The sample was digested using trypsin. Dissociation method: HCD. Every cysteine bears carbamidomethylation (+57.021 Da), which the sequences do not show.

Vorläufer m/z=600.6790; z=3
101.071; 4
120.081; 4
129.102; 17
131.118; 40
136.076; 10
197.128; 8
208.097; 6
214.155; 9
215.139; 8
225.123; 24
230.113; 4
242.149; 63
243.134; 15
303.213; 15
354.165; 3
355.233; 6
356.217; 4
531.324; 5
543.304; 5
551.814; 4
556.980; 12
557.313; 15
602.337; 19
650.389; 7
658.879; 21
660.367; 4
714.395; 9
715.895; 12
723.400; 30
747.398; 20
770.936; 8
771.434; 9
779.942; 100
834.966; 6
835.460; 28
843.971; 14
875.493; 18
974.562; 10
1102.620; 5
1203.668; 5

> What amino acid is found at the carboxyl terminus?
Residue: lysine (K).

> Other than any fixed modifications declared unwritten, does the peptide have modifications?
No, there is none to report.

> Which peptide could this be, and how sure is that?
IQLELTQVKSEIDRK
Estimated confidence: secure, 99%
Runners-up: -

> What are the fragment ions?
101.071: imm Q; 129.102: y1-18; 197.128: internal LT-18; 214.155: a2; 215.139: internal LT; 225.123: b2-17; 230.113: internal TQ; 242.149: b2; 243.134: internal LE; 303.213: y2; 355.233: b3; 356.217: internal LEL; 531.324: y4; 543.304: y9-17(2+); 551.814: y9(2+); 602.337: y10(2+); 658.879: y11(2+); 660.367: y5; 714.395: y12-18(2+); 723.400: y12(2+); 747.398: y6; 770.936: y13-18(2+); 771.434: y13-17(2+); 779.942: y13(2+); 834.966: y14-18(2+); 835.460: y14-17(2+); 843.971: y14(2+); 875.493: y7; 974.562: y8; 1102.620: y9; 1203.668: y10

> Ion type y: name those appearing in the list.
y2, y4, y5, y6, y7, y8, y9, y10, y11, y12, y13 and y14.